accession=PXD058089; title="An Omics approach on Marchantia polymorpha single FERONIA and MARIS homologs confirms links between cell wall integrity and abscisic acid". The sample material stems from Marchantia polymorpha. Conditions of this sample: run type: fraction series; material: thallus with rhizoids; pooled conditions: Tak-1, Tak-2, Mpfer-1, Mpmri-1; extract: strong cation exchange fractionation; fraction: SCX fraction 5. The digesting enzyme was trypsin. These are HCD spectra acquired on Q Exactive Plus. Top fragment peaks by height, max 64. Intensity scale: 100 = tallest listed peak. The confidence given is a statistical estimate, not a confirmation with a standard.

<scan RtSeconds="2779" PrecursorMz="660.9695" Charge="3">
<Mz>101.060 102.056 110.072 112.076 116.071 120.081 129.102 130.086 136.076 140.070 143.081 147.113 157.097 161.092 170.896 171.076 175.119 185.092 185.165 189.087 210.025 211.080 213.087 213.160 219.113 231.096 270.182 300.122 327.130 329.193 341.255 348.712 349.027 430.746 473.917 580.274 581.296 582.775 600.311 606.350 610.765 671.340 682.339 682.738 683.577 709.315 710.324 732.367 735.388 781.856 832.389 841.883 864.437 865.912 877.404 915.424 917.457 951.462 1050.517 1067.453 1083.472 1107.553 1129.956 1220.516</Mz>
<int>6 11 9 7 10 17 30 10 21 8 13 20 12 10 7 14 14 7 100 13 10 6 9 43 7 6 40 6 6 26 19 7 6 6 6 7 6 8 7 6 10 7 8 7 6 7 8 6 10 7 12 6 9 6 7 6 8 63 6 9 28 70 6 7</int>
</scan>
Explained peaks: 102.056 [E immonium], 110.072 [H immonium], 136.076 [Y immonium], 161.092 [a2], 171.076 [b2-H2O], 175.119 [y1], 189.087 [b2], 300.122 [b3-H2O], 329.193 [y3], 610.765 [y10++], 832.389 [y15++], 1083.472 [y9]
Possible peptides: {"STETGTAIHPTYYDN(+0.98)GPR": "85%"}
Elemental formula: C85H125N23O32; Calculated monoisotopic mass: 1979.8861 Da; Backbone bonds with an ion: 6 of 17; Order taken from the database: S1-T2, T4-I8, P10-N15, G16-P17